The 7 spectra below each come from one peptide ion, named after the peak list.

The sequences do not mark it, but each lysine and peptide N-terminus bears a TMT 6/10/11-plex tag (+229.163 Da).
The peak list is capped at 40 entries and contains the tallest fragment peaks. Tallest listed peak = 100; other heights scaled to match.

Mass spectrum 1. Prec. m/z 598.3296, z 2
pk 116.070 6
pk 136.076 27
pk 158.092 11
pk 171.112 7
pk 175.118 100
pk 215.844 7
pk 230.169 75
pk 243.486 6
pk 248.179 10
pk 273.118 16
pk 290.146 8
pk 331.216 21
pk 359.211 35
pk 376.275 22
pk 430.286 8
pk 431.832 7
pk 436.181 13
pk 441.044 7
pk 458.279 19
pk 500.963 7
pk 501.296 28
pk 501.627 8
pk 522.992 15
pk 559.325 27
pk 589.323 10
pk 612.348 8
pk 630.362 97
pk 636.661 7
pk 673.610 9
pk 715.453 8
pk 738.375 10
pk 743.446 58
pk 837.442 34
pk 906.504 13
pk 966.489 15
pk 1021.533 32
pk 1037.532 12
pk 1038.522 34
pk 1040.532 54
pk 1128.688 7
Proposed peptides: {"EVTAIYDR": "99%"}
Elemental formula: C50[13C]4H87N12[15N]O17
Stretches of unproven order: none
What each peak is:
pk 116.070 6 (?)
pk 136.076 27 (imm Y)
pk 158.092 11 (y1-NH3)
pk 171.112 7 (?)
pk 175.118 100 (y1)
pk 215.844 7 (?)
pk 230.169 75 (tag ion)
pk 243.486 6 (?)
pk 248.179 10 (?)
pk 273.118 16 (y2-NH3)
pk 290.146 8 (y2)
pk 331.216 21 (a1)
pk 359.211 35 (b1)
pk 376.275 22 (?)
pk 430.286 8 (a2)
pk 431.832 7 (?)
pk 436.181 13 (y3-NH3)
pk 441.044 7 (?)
pk 458.279 19 (b2)
pk 500.963 7 (?)
pk 501.296 28 (?)
pk 501.627 8 (?)
pk 522.992 15 (?)
pk 559.325 27 (b3)
pk 589.323 10 (precursor-H2O++)
pk 612.348 8 (b4-H2O)
pk 630.362 97 (b4)
pk 636.661 7 (?)
pk 673.610 9 (?)
pk 715.453 8 (a5)
pk 738.375 10 (y6)
pk 743.446 58 (b5)
pk 837.442 34 (y7)
pk 906.504 13 (b6)
pk 966.489 15 (?)
pk 1021.533 32 (b7)
pk 1037.532 12 (?)
pk 1038.522 34 (?)
pk 1040.532 54 (?)
pk 1128.688 7 (?)

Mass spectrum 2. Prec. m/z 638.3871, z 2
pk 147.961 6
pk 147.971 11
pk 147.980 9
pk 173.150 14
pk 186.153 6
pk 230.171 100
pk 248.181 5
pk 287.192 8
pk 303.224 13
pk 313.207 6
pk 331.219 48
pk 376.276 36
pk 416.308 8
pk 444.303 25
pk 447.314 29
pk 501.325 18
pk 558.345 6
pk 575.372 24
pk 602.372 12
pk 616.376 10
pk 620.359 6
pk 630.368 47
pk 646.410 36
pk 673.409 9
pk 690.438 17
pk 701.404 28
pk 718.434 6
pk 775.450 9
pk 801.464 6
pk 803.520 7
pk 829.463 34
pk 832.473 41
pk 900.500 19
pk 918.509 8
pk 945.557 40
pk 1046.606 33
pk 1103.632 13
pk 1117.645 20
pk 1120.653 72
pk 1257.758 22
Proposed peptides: {"TLGEAQAK": "99%"}
Elemental formula: C50[13C]8H100N12[15N]2O17
Stretches of unproven order: none
What each peak is:
pk 147.961 6 (?)
pk 147.971 11 (?)
pk 147.980 9 (?)
pk 173.150 14 (?)
pk 186.153 6 (?)
pk 230.171 100 (tag ion)
pk 248.181 5 (?)
pk 287.192 8 (?)
pk 303.224 13 (a1)
pk 313.207 6 (?)
pk 331.219 48 (b1)
pk 376.276 36 (y1)
pk 416.308 8 (a2)
pk 444.303 25 (b2)
pk 447.314 29 (y2)
pk 501.325 18 (b3)
pk 558.345 6 (y3-NH3)
pk 575.372 24 (y3)
pk 602.372 12 (a4)
pk 616.376 10 (?)
pk 620.359 6 (?)
pk 630.368 47 (b4)
pk 646.410 36 (y4)
pk 673.409 9 (a5)
pk 690.438 17 (?)
pk 701.404 28 (b5)
pk 718.434 6 (?)
pk 775.450 9 (y5)
pk 801.464 6 (a6)
pk 803.520 7 (?)
pk 829.463 34 (b6)
pk 832.473 41 (y6)
pk 900.500 19 (b7)
pk 918.509 8 (?)
pk 945.557 40 (y7)
pk 1046.606 33 (?)
pk 1103.632 13 (?)
pk 1117.645 20 (?)
pk 1120.653 72 (?)
pk 1257.758 22 (?)

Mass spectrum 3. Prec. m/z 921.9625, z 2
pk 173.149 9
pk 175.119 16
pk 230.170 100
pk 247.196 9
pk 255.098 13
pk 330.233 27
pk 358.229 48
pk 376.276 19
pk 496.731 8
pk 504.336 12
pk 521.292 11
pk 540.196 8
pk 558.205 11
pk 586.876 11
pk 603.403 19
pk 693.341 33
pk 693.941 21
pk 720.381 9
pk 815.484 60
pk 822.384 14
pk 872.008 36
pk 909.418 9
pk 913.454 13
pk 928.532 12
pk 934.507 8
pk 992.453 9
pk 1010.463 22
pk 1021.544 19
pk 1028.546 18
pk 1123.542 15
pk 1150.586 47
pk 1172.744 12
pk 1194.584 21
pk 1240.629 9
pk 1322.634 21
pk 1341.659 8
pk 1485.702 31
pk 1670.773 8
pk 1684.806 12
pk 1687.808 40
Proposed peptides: {"QYGDESTLAFQQAR": "99%"}
Elemental formula: C77[13C]4H124N21[15N]O27
Stretches of unproven order: G3-D4, Q11-A13
What each peak is:
pk 173.149 9 (?)
pk 175.119 16 (y1)
pk 230.170 100 (tag ion)
pk 247.196 9 (?)
pk 255.098 13 (?)
pk 330.233 27 (a1)
pk 358.229 48 (b1)
pk 376.276 19 (?)
pk 496.731 8 (?)
pk 504.336 12 (?)
pk 521.292 11 (b2)
pk 540.196 8 (?)
pk 558.205 11 (?)
pk 586.876 11 (?)
pk 603.403 19 (?)
pk 693.341 33 (b4)
pk 693.941 21 (?)
pk 720.381 9 (y6)
pk 815.484 60 (?)
pk 822.384 14 (b5)
pk 872.008 36 (?)
pk 909.418 9 (b6)
pk 913.454 13 (precursor-NH3++)
pk 928.532 12 (?)
pk 934.507 8 (y8)
pk 992.453 9 (b7-H2O)
pk 1010.463 22 (b7)
pk 1021.544 19 (y9)
pk 1028.546 18 (?)
pk 1123.542 15 (b8)
pk 1150.586 47 (y10)
pk 1172.744 12 (?)
pk 1194.584 21 (b9)
pk 1240.629 9 (?)
pk 1322.634 21 (y12)
pk 1341.659 8 (b10)
pk 1485.702 31 (y13)
pk 1670.773 8 (?)
pk 1684.806 12 (?)
pk 1687.808 40 (?)

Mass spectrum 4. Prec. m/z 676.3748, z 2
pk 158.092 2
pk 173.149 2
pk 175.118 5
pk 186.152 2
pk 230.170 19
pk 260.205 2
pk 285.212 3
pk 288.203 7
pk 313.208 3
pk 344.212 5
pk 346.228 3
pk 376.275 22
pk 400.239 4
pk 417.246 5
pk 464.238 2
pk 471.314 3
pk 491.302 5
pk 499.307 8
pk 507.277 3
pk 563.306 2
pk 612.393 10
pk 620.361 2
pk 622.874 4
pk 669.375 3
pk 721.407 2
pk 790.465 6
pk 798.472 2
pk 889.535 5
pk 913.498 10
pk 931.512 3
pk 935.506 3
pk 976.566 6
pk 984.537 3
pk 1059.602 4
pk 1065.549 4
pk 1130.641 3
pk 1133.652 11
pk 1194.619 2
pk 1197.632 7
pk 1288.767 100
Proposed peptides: {"NYITVDELR": "90%"}
Elemental formula: C57[13C]4H99N14[15N]O19
Stretches of unproven order: V5-D6
What each peak is:
pk 158.092 2 (y1-NH3)
pk 173.149 2 (?)
pk 175.118 5 (y1)
pk 186.152 2 (?)
pk 230.170 19 (tag ion)
pk 260.205 2 (?)
pk 285.212 3 (?)
pk 288.203 7 (y2)
pk 313.208 3 (?)
pk 344.212 5 (b1)
pk 346.228 3 (?)
pk 376.275 22 (?)
pk 400.239 4 (?)
pk 417.246 5 (y3)
pk 464.238 2 (?)
pk 471.314 3 (?)
pk 491.302 5 (?)
pk 499.307 8 (?)
pk 507.277 3 (b2)
pk 563.306 2 (?)
pk 612.393 10 (?)
pk 620.361 2 (b3)
pk 622.874 4 (?)
pk 669.375 3 (?)
pk 721.407 2 (b4)
pk 790.465 6 (?)
pk 798.472 2 (?)
pk 889.535 5 (?)
pk 913.498 10 (?)
pk 931.512 3 (?)
pk 935.506 3 (b6)
pk 976.566 6 (?)
pk 984.537 3 (?)
pk 1059.602 4 (?)
pk 1065.549 4 (?)
pk 1130.641 3 (?)
pk 1133.652 11 (?)
pk 1194.619 2 (?)
pk 1197.632 7 (?)
pk 1288.767 100 (?)

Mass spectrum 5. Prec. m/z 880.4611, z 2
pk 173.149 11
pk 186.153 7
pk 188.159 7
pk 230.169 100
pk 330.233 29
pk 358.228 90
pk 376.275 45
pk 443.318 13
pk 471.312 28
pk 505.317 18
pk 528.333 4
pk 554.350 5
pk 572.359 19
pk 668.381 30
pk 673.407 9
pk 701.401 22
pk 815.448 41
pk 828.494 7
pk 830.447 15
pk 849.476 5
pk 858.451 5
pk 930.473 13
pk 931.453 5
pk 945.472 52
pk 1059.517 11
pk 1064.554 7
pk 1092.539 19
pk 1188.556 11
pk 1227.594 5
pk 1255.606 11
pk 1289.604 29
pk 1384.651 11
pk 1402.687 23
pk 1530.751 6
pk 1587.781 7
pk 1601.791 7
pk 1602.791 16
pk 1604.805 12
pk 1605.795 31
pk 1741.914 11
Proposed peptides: {"QITEEDFYEK": "99%"}
Elemental formula: C74[13C]8H124N14[15N]2O26
Stretches of unproven order: none
What each peak is:
pk 173.149 11 (?)
pk 186.153 7 (?)
pk 188.159 7 (?)
pk 230.169 100 (tag ion)
pk 330.233 29 (a1)
pk 358.228 90 (b1)
pk 376.275 45 (y1)
pk 443.318 13 (a2)
pk 471.312 28 (b2)
pk 505.317 18 (y2)
pk 528.333 4 (?)
pk 554.350 5 (b3-H2O)
pk 572.359 19 (b3)
pk 668.381 30 (y3)
pk 673.407 9 (a4)
pk 701.401 22 (b4)
pk 815.448 41 (y4)
pk 828.494 7 (?)
pk 830.447 15 (b5)
pk 849.476 5 (?)
pk 858.451 5 (?)
pk 930.473 13 (y5)
pk 931.453 5 (?)
pk 945.472 52 (b6)
pk 1059.517 11 (y6)
pk 1064.554 7 (?)
pk 1092.539 19 (b7)
pk 1188.556 11 (y7)
pk 1227.594 5 (?)
pk 1255.606 11 (b8)
pk 1289.604 29 (y8)
pk 1384.651 11 (b9)
pk 1402.687 23 (y9)
pk 1530.751 6 (?)
pk 1587.781 7 (?)
pk 1601.791 7 (?)
pk 1602.791 16 (?)
pk 1604.805 12 (?)
pk 1605.795 31 (?)
pk 1741.914 11 (?)

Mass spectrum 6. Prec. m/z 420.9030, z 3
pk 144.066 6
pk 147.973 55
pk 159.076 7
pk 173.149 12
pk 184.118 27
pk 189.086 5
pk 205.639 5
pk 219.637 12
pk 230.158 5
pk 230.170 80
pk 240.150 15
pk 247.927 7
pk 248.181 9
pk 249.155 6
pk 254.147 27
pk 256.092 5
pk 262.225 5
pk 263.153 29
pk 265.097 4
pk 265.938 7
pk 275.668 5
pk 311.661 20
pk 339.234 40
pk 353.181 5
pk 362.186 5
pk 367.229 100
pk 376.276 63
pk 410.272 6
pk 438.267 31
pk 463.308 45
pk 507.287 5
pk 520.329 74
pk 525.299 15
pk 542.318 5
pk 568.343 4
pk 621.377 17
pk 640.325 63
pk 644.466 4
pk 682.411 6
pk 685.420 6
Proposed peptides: {"HASDTGSK": "99%"}
Elemental formula: C47[13C]8H91N13[15N]2O18
Stretches of unproven order: none
What each peak is:
pk 144.066 6 (?)
pk 147.973 55 (?)
pk 159.076 7 (int. AS)
pk 173.149 12 (?)
pk 184.118 27 (b1++)
pk 189.086 5 (?)
pk 205.639 5 (?)
pk 219.637 12 (b2++)
pk 230.158 5 (?)
pk 230.170 80 (tag ion)
pk 240.150 15 (?)
pk 247.927 7 (?)
pk 248.181 9 (?)
pk 249.155 6 (?)
pk 254.147 27 (b3-H2O++)
pk 256.092 5 (?)
pk 262.225 5 (?)
pk 263.153 29 (b3++)
pk 265.097 4 (?)
pk 265.938 7 (?)
pk 275.668 5 (?)
pk 311.661 20 (b4-H2O++)
pk 339.234 40 (a1)
pk 353.181 5 (?)
pk 362.186 5 (b5-H2O++)
pk 367.229 100 (b1)
pk 376.276 63 (y1)
pk 410.272 6 (a2)
pk 438.267 31 (b2)
pk 463.308 45 (y2)
pk 507.287 5 (b3-H2O)
pk 520.329 74 (y3)
pk 525.299 15 (b3)
pk 542.318 5 (?)
pk 568.343 4 (?)
pk 621.377 17 (y4)
pk 640.325 63 (b4)
pk 644.466 4 (?)
pk 682.411 6 (?)
pk 685.420 6 (?)

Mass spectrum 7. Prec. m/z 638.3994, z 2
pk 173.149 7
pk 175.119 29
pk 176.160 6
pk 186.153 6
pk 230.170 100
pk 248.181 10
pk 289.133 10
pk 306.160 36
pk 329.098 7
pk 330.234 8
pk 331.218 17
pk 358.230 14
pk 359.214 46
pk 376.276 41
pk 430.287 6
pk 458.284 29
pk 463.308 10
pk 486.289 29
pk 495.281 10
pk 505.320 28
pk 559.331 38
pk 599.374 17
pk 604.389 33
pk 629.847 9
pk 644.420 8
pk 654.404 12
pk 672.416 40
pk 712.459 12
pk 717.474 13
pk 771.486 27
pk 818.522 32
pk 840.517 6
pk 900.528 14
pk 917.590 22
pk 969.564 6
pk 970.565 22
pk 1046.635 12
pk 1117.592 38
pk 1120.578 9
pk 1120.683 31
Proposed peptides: {"EVTIVEK": "99%"}
Elemental formula: C52[13C]8H104N10[15N]2O17
Stretches of unproven order: none
What each peak is:
pk 173.149 7 (?)
pk 175.119 29 (?)
pk 176.160 6 (?)
pk 186.153 6 (?)
pk 230.170 100 (tag ion)
pk 248.181 10 (?)
pk 289.133 10 (?)
pk 306.160 36 (?)
pk 329.098 7 (?)
pk 330.234 8 (?)
pk 331.218 17 (a1)
pk 358.230 14 (?)
pk 359.214 46 (b1)
pk 376.276 41 (y1)
pk 430.287 6 (a2)
pk 458.284 29 (b2)
pk 463.308 10 (?)
pk 486.289 29 (?)
pk 495.281 10 (?)
pk 505.320 28 (y2)
pk 559.331 38 (b3)
pk 599.374 17 (?)
pk 604.389 33 (y3)
pk 629.847 9 (?)
pk 644.420 8 (a4)
pk 654.404 12 (b4-H2O)
pk 672.416 40 (b4)
pk 712.459 12 (?)
pk 717.474 13 (y4)
pk 771.486 27 (b5)
pk 818.522 32 (y5)
pk 840.517 6 (?)
pk 900.528 14 (b6)
pk 917.590 22 (y6)
pk 969.564 6 (?)
pk 970.565 22 (?)
pk 1046.635 12 (?)
pk 1117.592 38 (?)
pk 1120.578 9 (?)
pk 1120.683 31 (?)

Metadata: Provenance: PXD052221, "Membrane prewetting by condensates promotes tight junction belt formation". The biological material was derived from Canis lupus familiaris. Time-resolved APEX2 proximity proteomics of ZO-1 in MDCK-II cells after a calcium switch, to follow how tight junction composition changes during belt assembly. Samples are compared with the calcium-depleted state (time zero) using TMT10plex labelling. APEX2 biotin-phenol labelling, SP3 digestion with trypsin, TMT10plex labelling, high-pH fractionation into 6 fractions, nanoLC on Orbitrap Fusion Lumos, data-dependent acquisition. Peptides were generated by digestion with trypsin. Instrument | Orbitrap Fusion Lumos.